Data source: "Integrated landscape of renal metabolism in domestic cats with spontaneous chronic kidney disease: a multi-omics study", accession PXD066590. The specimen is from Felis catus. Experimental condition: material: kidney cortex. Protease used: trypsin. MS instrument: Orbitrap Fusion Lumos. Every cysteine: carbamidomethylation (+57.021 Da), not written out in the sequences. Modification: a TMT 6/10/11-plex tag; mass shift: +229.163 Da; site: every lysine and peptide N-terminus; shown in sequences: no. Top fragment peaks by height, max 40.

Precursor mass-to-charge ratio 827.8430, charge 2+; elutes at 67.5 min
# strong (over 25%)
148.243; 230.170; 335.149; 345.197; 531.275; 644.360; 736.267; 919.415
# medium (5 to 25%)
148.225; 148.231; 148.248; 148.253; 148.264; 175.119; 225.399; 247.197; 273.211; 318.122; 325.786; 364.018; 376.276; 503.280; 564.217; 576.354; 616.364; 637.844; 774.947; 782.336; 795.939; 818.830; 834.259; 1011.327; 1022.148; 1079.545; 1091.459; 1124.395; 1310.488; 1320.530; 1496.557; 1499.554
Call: DWLCDGDNDCR (0.99)
PTMs: only the fixed ones
Formula: C63[13C]4H100N19[15N]O25S2
Mass error: +0.0 ppm
Explained intensity: 66%
Bonds covered: 7 of 10
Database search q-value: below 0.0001
Protein: EGF-like domain-containing protein (LRP2, A0ABI8A380)
Taxon: Felis catus
Fragment annotation:
  335.149 y2
  736.267 y6
  345.197 b1
  919.415 b5
  230.170 tag ion
  644.360 b3
  531.275 b2
  1320.530 b9
  564.217 y4
  1310.488 y10
  1091.459 b7
  503.280 a2
  175.119 y1
  1011.327 y8
  318.122 y2-NH3
  616.364 a3
  834.259 y7-NH3
  818.830 p-H2O^2